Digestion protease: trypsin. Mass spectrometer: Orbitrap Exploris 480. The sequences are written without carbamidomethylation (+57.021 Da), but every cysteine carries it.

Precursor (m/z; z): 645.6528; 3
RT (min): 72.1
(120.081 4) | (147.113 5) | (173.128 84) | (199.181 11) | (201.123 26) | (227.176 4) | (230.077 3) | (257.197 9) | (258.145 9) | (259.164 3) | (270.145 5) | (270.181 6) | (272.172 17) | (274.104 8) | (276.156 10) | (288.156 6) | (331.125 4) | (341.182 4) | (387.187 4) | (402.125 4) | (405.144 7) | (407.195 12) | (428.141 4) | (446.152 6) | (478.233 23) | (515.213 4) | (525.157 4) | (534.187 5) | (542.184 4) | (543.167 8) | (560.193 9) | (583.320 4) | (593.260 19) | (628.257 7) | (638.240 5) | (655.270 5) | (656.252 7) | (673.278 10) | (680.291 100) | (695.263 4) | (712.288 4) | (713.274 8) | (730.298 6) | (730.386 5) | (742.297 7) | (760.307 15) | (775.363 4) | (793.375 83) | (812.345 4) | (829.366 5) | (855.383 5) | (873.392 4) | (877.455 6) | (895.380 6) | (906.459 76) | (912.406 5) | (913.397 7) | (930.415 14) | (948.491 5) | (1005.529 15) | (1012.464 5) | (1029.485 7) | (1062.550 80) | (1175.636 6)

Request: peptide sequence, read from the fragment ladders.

The neutral mass of the precursor (m/z 645.6528, 3+) is 1933.937 Da.

Series: y; read from: C-terminus; start: water plus a proton (19.018):
y1 147.113: +128.095 = K
y2 276.156: +129.043 = E
y3 407.195: +131.039 = M
y4 478.233: +71.038 = A
y5 593.260: +115.027 = D
y6 680.291: +87.031 = S
y7 793.375: +113.084 = L/I
y8 906.459: +113.084 = L/I
y9 1005.529: +99.070 = V
y10 1062.550: +57.021 = G
y11 1175.636: +113.086 = L/I
The last y ion falls 759.31 short of MH+, which corresponds to unidentified residues

b ladder, starting at 1.007 for a proton, read from the N-terminus:
b2 201.123: +200.116 = a gap (could be L/I + S, or T + V, in either order)
b3 288.156: +87.033 = S
b? 760.307: +472.151 = unidentified residues
b? 873.392: +113.085 = L/I
b? 930.415: +57.023 = G
b? 1029.485: +99.070 = V

Reading, N- to C-terminus: (200.116 Da)S(472.151 Da)LGVLLSDAMEK (unresolved stretches are given as masses). Mass does not tell L from I, so L stands for either.

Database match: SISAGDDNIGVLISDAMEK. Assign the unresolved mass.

SI weighs 200.116, for the gap of 200.116.
AGDDN weighs 472.155, for the gap of 472.151.
Its calculated mass is 1933.930 Da, and the precursor gives 1933.937.

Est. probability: 0.99
Fragment assignments: [(680.29, "y_6"), (173.13, "a_2"), (793.38, "y_7"), (1062.55, "y_10"), (906.46, "y_8"), (201.12, "b_2"), (478.23, "y_4"), (593.26, "y_5"), (1005.53, "y_9"), (760.31, "b_8"), (930.42, "b_10"), (407.20, "y_3"), (199.18, "int. LI-28"), (276.16, "y_2"), (258.15, "y_2-18"), (274.10, "int. SDA"), (1029.49, "b_11"), (913.40, "b_10-17"), (628.26, "b_7-18"), (405.14, "int. SDAM"), (742.30, "b_8-18"), (1175.64, "y_11"), (288.16, "b_3"), (270.18, "int. IGV"), (147.11, "y_1"), (912.41, "b_10-18"), (270.15, "b_3-18"), (1012.46, "b_11-17"), (855.38, "b_9-18"), (387.19, "int. ISDA"), (873.39, "b_9"), (331.13, "int. SAGD"), (402.13, "int. GDDN"), (227.18, "int. LI"), (775.36, "y_7-18"), (341.18, "b_4-18"), (230.08, "int. DN")]